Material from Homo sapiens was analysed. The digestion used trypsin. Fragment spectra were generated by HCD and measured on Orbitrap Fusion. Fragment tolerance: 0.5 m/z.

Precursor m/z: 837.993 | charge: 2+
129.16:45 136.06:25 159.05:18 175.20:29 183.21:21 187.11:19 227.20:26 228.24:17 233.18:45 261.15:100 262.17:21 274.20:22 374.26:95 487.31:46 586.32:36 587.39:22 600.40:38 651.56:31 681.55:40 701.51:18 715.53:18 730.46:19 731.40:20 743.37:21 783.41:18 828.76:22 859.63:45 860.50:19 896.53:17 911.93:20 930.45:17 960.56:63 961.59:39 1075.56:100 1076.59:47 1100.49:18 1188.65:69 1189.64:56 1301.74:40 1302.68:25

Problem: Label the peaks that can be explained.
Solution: 701.51 (y6), 859.63 (y8 +GT), 960.56 (y9 +T), 1075.56 (y10 +D), 1188.65 (y11 +L), 1301.74 (y12 +L), 651.56 (y12++), 261.15 (b2 +LF), 374.26 (b3 +I), 487.31 (b4 +L), 715.53 (b6 +LD), 129.16 (y1-H2O), 233.18 (a2), 600.40 (y5 or b5), 828.76 (precursor-H2O++), 860.50 (y8 13C), 961.59 (y9 13C), 1076.59 (y10 13C), 1189.64 (y11 13C), 1302.68 (y12 13C)

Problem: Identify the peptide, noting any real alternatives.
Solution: LFILLDTGTTPVTRK
Confidence in the match: 0.99